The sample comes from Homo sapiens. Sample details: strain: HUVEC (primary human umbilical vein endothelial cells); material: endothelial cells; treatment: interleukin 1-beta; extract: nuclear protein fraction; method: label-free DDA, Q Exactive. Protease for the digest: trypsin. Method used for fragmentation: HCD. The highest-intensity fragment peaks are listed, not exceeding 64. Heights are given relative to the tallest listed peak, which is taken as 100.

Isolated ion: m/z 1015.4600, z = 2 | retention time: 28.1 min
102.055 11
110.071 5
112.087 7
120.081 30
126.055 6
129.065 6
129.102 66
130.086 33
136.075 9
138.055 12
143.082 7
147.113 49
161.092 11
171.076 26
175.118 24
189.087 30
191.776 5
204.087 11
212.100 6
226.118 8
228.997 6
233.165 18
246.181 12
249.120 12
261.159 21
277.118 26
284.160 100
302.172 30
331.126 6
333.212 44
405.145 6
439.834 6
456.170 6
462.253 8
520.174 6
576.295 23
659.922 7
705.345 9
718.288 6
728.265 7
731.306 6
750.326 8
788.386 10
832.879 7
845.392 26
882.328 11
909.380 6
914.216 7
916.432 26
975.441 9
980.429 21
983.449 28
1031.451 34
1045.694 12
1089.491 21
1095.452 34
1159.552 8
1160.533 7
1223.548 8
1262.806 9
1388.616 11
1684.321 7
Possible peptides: {"TSLFENDKDAGM(+15.99)ENESVK": 0.99}
Modified residues: oxidation on M12
Bond coverage: 11 of 17
Protein match: Leucine zipper protein 1 (LUZP1, Q86V48)
Protein positions: 702-719
Neutral mass: 2028.905 Da
Fragment ions:
147.113 → y1
246.181 → y2
333.212 → y3
462.253 → y4
576.295 → y5
705.345 → y6
980.429 → y9
1095.452 → y10
1223.548 → y11
189.087 → b2
302.172 → b3
129.102 → y1-H2O
130.086 → y1-NH3
845.392 → y8-CH4SO
916.432 → y9-CH4SO
1159.552 → y11-CH4SO
1388.616 → y13-CH4SO
171.076 → b2-H2O
284.160 → b3-H2O
1160.533 → b11-H2O
161.092 → a2
983.449 → precursor-CH4SO^2
129.065 → internal-AG
233.165 → internal-LF-CO
249.120 → internal-FE-CO
261.159 → internal-LF
277.118 → internal-FE
331.126 → internal-NES
405.145 → internal-AGM(+15.99)E
102.055 → imm E
120.081 → imm F